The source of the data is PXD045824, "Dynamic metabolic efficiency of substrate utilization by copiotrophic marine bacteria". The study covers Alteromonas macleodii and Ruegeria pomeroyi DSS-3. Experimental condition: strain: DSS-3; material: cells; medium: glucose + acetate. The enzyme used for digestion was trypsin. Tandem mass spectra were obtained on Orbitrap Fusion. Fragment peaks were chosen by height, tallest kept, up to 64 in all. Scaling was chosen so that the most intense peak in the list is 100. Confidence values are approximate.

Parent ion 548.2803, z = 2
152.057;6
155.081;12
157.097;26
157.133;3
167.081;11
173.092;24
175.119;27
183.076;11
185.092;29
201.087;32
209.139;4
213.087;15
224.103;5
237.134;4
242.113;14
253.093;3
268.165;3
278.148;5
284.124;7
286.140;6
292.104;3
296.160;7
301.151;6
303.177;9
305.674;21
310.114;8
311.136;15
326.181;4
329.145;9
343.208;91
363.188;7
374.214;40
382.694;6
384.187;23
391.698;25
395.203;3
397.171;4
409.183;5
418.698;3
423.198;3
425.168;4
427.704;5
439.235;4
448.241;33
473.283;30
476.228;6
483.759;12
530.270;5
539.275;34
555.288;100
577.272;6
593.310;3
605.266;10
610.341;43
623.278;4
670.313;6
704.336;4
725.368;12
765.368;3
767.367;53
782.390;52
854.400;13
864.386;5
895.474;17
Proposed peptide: EALGDHVAQR (99%)
Mods: none
Calculated mass: 1094.5469 Da
Precursor mass error: -0.8 ppm
Share of listed intensity explained: 50%
Cleavages seen: 9 of 9
Order not fixed by the main ion series: none
Ions assigned:
173.09  a2
175.12  y1
183.08  b2-18
201.09  b2
209.14  int(HV-28)
237.13  int(HV)
253.09  int(DH)
286.14  int(LGD)
296.16  b3-18
303.18  y2
305.67  y5^2+
310.11  int(GDH)
363.19  y6^2+
374.21  y3
382.69  y7-18^2+
391.70  y7^2+
409.18  int(GDHV)
423.20  int(LGDH)
439.24  y8-18^2+
448.24  y8^2+
473.28  y4
483.76  y9^2+
539.28  prec-18^2+
593.31  y5-17
605.27  b6-18
610.34  y5
623.28  b6
704.34  b7-18
725.37  y6
765.37  y7-17
782.39  y7
895.47  y8